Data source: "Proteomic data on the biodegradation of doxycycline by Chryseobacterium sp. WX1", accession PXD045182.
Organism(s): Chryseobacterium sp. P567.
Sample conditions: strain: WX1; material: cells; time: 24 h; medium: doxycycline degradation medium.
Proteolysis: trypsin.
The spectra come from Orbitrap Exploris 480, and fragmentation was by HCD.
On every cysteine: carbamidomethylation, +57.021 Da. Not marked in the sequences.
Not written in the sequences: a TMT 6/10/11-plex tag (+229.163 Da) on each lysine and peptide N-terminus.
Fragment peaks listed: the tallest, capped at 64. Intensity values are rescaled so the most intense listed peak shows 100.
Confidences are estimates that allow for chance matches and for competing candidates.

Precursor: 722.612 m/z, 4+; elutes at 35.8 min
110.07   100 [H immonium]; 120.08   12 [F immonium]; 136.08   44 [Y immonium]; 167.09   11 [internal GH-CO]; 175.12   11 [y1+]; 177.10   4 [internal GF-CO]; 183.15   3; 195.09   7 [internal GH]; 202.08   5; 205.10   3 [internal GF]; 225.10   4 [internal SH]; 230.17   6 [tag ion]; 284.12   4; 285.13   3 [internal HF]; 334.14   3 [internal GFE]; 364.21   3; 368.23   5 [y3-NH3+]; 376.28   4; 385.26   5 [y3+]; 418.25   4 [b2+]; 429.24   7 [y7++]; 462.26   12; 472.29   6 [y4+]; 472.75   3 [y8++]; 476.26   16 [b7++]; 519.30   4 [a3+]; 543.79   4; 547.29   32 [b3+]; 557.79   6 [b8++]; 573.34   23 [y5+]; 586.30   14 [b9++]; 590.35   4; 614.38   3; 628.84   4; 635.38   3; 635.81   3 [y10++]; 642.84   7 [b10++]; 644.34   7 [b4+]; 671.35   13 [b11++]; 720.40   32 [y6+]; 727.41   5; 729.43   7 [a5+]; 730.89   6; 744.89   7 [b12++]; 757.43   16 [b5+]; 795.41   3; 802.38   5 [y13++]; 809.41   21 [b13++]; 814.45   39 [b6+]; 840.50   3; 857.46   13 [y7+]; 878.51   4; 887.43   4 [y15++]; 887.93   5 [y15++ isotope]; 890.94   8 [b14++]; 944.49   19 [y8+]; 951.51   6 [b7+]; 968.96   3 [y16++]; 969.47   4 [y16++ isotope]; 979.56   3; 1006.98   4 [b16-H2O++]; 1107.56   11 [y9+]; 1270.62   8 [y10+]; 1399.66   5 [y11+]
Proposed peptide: STEPIGHYGLGFEYYSHFTSPIR [99%]
Modifications: only the fixed ones | Theoretical neutral mass: 2886.4180 Da | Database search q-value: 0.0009 | Protein match: Ribonuclease R (rnr, A0A0N0IVK3) | Residues: 552-574 | Neutral mass: 2886.419 Da | Residues whose order the peaks leave open: S1-T2, P21-I22